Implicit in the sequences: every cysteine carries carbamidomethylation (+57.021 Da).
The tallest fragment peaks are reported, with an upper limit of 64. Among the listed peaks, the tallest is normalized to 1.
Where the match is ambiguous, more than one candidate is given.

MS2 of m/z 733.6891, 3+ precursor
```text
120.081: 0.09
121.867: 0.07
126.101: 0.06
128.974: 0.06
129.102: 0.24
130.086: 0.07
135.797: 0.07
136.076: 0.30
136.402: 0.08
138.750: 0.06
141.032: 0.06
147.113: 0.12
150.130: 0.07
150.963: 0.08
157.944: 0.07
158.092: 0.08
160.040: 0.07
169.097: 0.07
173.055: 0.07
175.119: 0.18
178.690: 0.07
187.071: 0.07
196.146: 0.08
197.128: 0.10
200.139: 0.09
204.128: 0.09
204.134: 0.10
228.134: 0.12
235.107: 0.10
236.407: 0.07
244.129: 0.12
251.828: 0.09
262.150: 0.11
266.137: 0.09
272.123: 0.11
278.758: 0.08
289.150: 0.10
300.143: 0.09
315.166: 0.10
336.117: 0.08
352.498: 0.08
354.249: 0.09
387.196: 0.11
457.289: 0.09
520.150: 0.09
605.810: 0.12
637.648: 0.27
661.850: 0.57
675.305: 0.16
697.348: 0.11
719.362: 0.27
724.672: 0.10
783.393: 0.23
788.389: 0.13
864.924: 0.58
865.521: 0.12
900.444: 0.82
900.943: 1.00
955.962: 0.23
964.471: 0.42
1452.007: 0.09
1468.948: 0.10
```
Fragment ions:
m/z 136.076: imm(Y)
m/z 158.092: y(1)-NH3+
m/z 173.055: b(2)+
m/z 175.119: y(1)+
m/z 200.139: int. VQ-CO
m/z 228.134: int. VQ
m/z 235.107: int. AY
m/z 244.129: a(3)+
m/z 272.123: b(3)+
m/z 661.850: y(11)++
m/z 675.305: y(6)+
m/z 719.362: y(12)++
m/z 783.393: y(13)++
m/z 788.389: y(7)+
m/z 864.924: y(14)++
m/z 900.444: y(15)++
m/z 900.943: y(15)++ isotope
m/z 955.962: y(16)-NH3++
m/z 964.471: y(16)++
ID: GDVQAYQDIRHQLENEAGR
Estimated confidence: very high
Modified residues: none
Elemental formula: C91H143N31O33
Error: -0.4 ppm
Intensity explained: 58%
Bond coverage: 10 of 18
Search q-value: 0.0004
Protein: Trehalose-6-phosphate synthase (otsA, Q8XCE7)
Location: 302-320
Neutral mass: 2198.045 Da
Order not shown by the fragments: G1-D2, I9-Q12, E14-G18

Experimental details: Sample origin: Escherichia coli. Photo-leucine labelled E. coli UV-crosslinked in cells; membrane enrichment, SDS-PAGE in-gel trypsin digestion, SCX then SEC fractionation; C18 nanoLC on Orbitrap Fusion Lumos, DDA, decision-tree HCD, Orbitrap MS2. Sample conditions: run type: fraction series; strain: K12; material: cells; treatment: photo-leucine labelling and in-cell UV crosslinking; dose: 0.75 mM photo-leucine; time: 22 h growth; medium: M9 minimal medium with 0.2% glucose; extract: membrane fraction, crosslinked peptides enriched by SCX and SEC; fraction: SCX20_SEC10. Proteolytic enzyme: trypsin. Acquired on Orbitrap Fusion Lumos.